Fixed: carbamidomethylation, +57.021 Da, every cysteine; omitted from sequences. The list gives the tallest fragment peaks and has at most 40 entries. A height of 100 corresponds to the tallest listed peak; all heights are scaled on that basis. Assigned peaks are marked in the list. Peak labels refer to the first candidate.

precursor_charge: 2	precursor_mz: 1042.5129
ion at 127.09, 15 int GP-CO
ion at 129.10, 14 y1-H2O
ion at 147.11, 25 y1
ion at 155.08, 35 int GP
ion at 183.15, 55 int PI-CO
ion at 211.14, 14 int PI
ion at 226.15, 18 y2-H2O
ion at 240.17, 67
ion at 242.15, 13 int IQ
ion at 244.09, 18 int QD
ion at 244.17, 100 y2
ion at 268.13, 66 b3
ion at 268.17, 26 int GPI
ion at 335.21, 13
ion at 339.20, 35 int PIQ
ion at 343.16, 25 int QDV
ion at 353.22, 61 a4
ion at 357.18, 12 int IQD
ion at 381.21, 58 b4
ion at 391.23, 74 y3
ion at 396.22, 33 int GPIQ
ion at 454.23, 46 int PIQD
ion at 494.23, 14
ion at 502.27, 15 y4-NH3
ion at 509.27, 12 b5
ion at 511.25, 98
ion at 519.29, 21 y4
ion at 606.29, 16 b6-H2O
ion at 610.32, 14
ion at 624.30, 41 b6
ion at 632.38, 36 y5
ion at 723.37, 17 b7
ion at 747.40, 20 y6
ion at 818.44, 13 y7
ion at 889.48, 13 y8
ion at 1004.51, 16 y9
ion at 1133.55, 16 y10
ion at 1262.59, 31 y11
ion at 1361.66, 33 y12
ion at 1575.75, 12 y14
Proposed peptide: [Acetyl]-AGPIQDVVEEDAADLQFPK
Probability correct: 99%
Precursor error: +0.1 ppm
Intensity explained: 84%
Backbone bonds with an ion: 16 of 18
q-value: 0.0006

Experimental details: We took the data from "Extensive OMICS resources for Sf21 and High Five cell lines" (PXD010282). The study's record names Spodoptera frugiperda and Trichoplusia ni. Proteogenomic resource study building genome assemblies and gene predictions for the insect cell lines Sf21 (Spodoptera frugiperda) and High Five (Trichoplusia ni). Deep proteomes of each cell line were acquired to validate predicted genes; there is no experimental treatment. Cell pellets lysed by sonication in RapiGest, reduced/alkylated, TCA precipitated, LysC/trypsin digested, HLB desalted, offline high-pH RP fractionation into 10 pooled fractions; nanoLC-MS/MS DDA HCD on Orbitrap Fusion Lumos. The sample: strain: Sf21; material: cells; extract: tryptic peptides, high pH reversed-phase prefractionated; method: MaxQuant Andromeda peak list, HCD FTMS. Protease for the digest: trypsin. Where isotope peaks gave a fragment's charge, it was converted to its singly charged m/z.